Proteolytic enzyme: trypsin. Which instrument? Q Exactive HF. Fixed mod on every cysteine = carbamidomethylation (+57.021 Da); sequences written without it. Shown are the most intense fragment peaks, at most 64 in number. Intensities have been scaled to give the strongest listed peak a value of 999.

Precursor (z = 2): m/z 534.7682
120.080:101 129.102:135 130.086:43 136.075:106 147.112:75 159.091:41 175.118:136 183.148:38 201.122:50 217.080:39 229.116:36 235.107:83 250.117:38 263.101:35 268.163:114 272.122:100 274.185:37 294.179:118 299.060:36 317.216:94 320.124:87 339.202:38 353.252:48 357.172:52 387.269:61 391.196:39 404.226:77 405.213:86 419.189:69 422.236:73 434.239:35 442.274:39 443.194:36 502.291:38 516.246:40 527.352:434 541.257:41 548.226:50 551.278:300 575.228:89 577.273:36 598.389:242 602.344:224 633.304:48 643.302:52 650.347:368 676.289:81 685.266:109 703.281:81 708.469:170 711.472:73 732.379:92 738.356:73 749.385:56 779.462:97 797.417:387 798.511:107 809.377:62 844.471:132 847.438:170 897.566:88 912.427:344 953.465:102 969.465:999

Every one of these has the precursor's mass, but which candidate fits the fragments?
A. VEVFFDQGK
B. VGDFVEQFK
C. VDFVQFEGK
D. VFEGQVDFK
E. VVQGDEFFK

It's B: VGDFVEQFK.

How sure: 0.99
Peak annotations:
immonium F 120.080
a2 129.102
y1-NH3 130.086
y1 147.112
b3 272.122
y2 294.179
int GDF 320.124
int VEQ 357.172
a4 391.196
y3-H2O 404.226
y3-NH3 405.213
b4 419.189
y3 422.236
y4 551.278
y5 650.347
y6 797.417
y8 969.465